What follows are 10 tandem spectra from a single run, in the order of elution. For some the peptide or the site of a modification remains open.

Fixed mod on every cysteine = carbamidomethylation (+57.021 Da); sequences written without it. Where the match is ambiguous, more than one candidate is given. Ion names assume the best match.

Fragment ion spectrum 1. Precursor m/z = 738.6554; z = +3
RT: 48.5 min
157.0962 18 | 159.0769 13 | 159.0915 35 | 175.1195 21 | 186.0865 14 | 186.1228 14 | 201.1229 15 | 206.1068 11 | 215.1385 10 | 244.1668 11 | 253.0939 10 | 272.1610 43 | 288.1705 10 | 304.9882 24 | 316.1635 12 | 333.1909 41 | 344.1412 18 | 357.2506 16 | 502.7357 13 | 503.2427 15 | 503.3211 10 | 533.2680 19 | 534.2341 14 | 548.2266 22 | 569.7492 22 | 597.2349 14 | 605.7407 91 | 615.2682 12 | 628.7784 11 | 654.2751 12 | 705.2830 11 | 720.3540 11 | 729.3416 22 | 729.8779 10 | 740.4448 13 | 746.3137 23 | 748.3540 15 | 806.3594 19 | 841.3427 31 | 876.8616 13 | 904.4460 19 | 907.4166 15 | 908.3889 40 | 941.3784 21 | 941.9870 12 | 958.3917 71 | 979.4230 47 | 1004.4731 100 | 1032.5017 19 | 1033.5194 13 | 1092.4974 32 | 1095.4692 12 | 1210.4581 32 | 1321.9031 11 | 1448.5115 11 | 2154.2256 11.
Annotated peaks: -
Ranked matches: no peptide assigned

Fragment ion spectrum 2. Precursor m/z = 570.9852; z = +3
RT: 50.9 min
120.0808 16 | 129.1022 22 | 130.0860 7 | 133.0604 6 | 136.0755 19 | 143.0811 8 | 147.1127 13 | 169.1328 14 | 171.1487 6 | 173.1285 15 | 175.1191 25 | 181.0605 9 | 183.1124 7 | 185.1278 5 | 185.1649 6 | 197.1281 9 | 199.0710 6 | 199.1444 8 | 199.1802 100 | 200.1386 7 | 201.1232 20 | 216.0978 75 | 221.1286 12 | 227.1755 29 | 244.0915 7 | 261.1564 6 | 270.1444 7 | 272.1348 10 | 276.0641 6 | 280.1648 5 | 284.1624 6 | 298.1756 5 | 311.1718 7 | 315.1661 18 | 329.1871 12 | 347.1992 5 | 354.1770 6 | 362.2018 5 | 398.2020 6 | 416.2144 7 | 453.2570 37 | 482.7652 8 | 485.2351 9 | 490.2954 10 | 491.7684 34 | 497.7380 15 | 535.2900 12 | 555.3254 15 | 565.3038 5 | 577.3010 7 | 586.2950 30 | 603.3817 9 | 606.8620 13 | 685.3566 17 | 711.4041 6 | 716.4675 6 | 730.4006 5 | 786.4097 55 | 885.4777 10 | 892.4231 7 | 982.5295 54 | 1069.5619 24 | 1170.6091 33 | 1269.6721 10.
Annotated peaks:
y1 175.12
y4 490.30
y5 603.38
y6 716.47
y12++ 730.40
b8++ 497.74
Ranked matches:
1) HIRDTQQDLLTTIR picked at isotope +1 | moderate

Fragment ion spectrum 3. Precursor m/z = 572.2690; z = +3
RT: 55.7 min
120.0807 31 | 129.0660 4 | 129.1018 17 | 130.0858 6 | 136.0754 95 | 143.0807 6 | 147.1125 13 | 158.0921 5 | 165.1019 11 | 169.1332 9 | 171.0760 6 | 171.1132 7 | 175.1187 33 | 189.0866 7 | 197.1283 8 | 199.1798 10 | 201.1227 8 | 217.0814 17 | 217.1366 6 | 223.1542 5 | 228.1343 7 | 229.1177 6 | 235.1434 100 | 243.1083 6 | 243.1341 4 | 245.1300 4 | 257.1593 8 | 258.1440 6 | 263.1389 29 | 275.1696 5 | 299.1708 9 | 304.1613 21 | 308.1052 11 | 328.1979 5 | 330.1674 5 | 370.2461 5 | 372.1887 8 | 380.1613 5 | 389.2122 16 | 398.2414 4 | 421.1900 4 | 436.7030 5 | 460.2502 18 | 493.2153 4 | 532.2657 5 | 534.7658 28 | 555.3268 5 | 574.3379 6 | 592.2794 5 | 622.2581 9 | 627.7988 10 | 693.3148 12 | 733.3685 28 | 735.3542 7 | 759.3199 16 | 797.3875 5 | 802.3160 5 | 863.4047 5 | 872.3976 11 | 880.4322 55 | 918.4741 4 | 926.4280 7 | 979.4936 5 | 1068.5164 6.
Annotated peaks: -
Ranked matches: not identified

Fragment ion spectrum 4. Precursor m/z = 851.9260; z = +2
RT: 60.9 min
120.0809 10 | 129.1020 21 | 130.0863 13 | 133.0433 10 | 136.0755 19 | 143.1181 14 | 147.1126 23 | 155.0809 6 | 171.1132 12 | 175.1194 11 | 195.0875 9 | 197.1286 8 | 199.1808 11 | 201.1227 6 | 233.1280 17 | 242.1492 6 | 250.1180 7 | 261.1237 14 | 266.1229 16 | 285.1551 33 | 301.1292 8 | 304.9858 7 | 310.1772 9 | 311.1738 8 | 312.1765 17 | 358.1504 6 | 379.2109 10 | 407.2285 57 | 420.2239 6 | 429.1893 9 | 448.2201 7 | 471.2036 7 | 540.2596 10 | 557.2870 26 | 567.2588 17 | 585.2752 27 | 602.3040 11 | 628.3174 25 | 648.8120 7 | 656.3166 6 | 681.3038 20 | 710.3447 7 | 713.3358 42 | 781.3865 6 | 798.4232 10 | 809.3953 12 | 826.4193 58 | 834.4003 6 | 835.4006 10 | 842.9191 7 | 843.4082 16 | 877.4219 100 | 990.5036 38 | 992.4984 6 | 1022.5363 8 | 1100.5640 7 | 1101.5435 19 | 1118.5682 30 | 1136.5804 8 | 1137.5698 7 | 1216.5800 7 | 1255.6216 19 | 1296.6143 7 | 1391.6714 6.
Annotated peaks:
y1 147.11
y2 310.18
y3 407.23
y4 567.26
y5 681.30
y7 877.42
y8 990.50
y9 1118.57
y10 1255.62
y10++ 628.32
b2 171.11
b3 285.16
b4 448.22
b5 585.28
b6 713.34
b7 826.42
b9 1022.54
b10 1136.58
b11 1296.61
b11++ 648.81
y1-H2O 129.10
y1-NH3 130.09
y9-NH3 1101.54
b7-NH3 809.40
a2 143.12
a4 420.22
a7 798.42
precursor-H2O++ 842.92
precursor-NH3++ 843.41
internal PV 197.13
internal PY-CO 233.13
internal QL 242.15
internal PY 261.12
internal HQ 266.12
internal YH 301.13
internal PVN 311.17
internal HQL 379.21
internal YHQ 429.19
internal PVNC 471.20
immonium C(cam) 133.04
immonium Y 136.08
Ranked matches:
1) GLNYHQLPVNCPYK | very high
Matched intensity: 80%; Bond coverage: 11 of 13; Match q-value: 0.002

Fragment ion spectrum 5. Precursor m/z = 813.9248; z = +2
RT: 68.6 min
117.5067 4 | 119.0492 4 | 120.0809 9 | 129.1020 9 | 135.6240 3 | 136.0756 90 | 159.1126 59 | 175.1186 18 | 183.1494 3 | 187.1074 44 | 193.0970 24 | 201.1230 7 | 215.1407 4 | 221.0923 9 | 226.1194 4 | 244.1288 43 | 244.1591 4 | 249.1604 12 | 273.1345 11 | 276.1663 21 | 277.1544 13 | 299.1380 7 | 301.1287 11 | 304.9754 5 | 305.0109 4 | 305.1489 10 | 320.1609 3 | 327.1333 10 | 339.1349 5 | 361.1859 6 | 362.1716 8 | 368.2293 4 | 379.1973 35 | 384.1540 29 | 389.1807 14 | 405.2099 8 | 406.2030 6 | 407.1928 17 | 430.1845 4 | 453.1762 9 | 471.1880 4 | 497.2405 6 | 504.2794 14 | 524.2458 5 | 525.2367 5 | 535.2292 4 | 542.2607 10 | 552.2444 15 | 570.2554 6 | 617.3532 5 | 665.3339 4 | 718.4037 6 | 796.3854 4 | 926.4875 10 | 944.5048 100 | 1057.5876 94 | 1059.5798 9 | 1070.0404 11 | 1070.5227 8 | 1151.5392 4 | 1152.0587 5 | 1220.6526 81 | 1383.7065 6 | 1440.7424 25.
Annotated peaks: -
Ranked matches: no confident match

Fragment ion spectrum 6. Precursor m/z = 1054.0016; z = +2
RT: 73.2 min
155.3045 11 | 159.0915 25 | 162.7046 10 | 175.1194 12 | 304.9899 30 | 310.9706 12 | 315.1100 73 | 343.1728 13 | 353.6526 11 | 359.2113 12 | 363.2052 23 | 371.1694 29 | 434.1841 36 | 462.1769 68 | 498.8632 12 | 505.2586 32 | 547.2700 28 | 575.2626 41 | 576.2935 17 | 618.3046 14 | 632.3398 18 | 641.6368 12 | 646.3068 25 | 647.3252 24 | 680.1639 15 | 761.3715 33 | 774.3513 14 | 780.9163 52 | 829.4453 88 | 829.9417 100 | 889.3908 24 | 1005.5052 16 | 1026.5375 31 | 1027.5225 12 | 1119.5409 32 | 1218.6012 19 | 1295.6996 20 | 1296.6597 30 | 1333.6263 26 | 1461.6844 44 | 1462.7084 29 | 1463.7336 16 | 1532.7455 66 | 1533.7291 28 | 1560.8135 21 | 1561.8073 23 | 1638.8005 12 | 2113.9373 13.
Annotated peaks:
y5 505.26
y6 576.29
y7 647.33
y8 761.37
y10 1005.51
y11 1119.54
y12 1218.60
y13 1333.63
y15 1461.68
y16 1532.75
b3 315.11
b4 462.18
b5 575.26
b6 646.31
b8 774.35
b9 889.39
a4 434.18
a6 618.30
Ranked matches:
1) PGCFIAGADVNMLNAAGTAEK | very high
Matched intensity: 45%; Bond coverage: 12 of 20; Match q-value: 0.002

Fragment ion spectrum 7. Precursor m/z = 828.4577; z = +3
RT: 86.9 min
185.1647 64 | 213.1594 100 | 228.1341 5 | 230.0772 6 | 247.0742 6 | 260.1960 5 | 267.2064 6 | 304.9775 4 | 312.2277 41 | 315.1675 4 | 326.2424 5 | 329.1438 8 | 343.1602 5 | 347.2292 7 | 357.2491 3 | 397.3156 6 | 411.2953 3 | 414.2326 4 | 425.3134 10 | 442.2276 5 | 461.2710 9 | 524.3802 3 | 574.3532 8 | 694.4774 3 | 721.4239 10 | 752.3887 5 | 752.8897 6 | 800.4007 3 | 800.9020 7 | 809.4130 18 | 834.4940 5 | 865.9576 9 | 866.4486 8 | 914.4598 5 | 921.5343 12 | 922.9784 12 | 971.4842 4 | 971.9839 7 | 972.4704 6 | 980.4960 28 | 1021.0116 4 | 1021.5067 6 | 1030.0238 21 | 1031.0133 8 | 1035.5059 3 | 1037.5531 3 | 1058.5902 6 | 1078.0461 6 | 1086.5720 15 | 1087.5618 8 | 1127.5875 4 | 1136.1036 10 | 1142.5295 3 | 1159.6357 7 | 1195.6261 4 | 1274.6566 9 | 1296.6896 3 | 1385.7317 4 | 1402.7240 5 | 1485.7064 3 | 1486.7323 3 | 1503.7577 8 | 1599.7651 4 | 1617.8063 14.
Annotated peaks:
y2 260.20
y3 347.23
y4 461.27
y5 574.35
y6 721.42
y7 834.49
y8 921.53
y9 1058.59
y10 1159.64
y11 1274.66
y12 1402.72
b2 213.16
b3 312.23
b4 425.31
b5 524.38
y17-NH3++ 971.48
y18-NH3++ 1021.01
a2 185.16
a4 397.32
internal IN 228.13
internal LNS 315.17
internal LVL 326.24
internal N(+0.98)IN 343.16
internal N(+0.98)INV 442.23
y17-NH3++ isotope 971.98
y18-NH3++ isotope 1021.51
Ranked matches:
1) VLVLVDN(+0.98)INVQDTHSIFLNSLK picked at isotope +1 | low
2) VLVLVDNIN(+0.98)VQDTHSIFLNSLK picked at isotope +1 | low

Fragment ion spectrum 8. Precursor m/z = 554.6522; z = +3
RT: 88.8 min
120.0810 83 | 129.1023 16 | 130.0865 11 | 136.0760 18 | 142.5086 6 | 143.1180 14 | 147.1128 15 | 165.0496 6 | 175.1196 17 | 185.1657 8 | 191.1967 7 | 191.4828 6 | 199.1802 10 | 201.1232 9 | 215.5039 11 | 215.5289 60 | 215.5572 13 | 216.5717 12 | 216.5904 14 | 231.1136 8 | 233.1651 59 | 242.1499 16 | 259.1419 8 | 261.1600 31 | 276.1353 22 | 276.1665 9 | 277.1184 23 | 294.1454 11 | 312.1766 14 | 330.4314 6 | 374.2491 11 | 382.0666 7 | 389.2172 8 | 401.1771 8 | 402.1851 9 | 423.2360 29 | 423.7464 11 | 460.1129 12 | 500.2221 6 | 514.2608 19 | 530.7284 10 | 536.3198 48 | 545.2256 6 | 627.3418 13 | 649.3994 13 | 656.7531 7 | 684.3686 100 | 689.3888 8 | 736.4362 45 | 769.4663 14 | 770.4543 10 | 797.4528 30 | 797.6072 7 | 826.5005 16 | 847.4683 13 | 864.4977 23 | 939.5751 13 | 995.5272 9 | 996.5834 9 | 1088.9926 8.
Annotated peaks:
y1 175.12
y2 276.17
y3 423.24
y4 536.32
y5 649.40
y6 736.44
y7 864.50
b3 401.18
b4 514.26
b5 627.34
b6 684.37
b7 797.45
y2-NH3 259.14
y7-NH3 847.47
y7-H2O++ 423.75
b9-NH3 995.53
internal SL 201.12
internal LF-CO 233.17
internal IQ 242.15
internal LF 261.16
immonium F 120.08
Ranked matches:
1) REDLLGIQSLLFTR picked at isotope +1 | very high
Matched intensity: 56%; Bond coverage: 11 of 13

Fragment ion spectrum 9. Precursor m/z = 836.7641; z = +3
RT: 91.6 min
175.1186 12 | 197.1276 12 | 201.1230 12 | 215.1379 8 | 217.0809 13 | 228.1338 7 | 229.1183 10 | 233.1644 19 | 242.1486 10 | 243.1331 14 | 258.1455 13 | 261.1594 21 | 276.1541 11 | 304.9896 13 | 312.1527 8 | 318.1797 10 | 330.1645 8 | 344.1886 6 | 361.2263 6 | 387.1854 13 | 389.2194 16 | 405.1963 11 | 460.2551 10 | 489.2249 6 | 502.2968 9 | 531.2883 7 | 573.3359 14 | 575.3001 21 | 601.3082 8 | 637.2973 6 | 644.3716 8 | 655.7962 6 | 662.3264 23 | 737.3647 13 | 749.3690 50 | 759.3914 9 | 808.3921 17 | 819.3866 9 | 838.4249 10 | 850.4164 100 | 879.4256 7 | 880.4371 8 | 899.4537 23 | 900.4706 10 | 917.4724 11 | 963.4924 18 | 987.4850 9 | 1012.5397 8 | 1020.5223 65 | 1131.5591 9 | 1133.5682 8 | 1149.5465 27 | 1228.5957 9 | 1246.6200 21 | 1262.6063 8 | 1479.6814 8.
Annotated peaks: -
Ranked matches: unknown

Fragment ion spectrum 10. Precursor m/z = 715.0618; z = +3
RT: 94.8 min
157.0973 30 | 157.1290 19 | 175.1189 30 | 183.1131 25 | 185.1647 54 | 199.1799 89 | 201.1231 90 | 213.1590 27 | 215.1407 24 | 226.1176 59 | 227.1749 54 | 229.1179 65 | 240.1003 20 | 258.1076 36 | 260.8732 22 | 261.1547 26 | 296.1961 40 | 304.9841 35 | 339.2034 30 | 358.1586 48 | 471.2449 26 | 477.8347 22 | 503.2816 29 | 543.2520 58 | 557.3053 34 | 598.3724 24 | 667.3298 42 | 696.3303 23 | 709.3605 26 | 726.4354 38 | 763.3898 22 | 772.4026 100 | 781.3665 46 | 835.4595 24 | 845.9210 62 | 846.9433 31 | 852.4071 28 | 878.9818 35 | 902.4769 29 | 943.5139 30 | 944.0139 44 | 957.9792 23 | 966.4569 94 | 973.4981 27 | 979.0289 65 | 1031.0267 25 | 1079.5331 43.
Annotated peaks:
y4 503.28
y6 781.37
y7 852.41
y8 966.46
y9 1079.53
y12++ 709.36
b2 201.12
b7 726.44
b2-H2O 183.11
b3-H2O 296.20
internal LPQ 339.20
Ranked matches:
1) VTLVEALPQILNAYDENIK | high
Matched intensity: 26%; Bond coverage: 7 of 18; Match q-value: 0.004

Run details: Proteins were subjected to digestion with trypsin. Fragmentation was carried out by HCD, with Q Exactive HF-X as the instrument.